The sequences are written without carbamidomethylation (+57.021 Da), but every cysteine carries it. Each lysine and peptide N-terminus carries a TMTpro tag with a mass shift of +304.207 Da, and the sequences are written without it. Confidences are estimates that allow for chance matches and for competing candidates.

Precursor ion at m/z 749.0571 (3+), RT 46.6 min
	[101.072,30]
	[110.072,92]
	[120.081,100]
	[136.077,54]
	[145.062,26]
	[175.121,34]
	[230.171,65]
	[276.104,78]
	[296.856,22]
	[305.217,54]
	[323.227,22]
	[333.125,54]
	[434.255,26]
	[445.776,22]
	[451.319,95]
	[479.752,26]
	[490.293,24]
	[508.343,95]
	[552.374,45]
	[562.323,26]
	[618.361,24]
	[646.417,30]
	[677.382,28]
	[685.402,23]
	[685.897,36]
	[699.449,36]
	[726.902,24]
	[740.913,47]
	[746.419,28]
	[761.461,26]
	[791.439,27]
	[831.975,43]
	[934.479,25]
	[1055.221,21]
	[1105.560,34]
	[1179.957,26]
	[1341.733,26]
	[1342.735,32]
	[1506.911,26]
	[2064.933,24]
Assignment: ANQQETEMFYFTK - high, 99%
Modified residues: only the fixed ones
Formula: C89[13C]14H155N19[15N]4O30S
Theoretical neutral mass: 2244.1382 Da
Precursor error: +5.0 ppm
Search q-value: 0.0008
Order taken from the database: A1-N2, E5-E7, M8-Y10
Assigned peaks:
- 120.081: imm(F)
- 451.319: y1
- 136.077: imm(Y)
- 305.217: intact tag
- 552.374: y2
- 699.449: y3
- 1105.560: b7
- 101.072: imm(Q)
- 746.419: b4
- 490.293: b2
- 618.361: b3

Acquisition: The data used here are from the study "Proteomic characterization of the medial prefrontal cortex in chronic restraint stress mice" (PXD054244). Sample organism: Mus musculus. Conditions of this sample: material: medial prefrontal cortex. Proteolysis was carried out with trypsin. Measured on Orbitrap Fusion Lumos.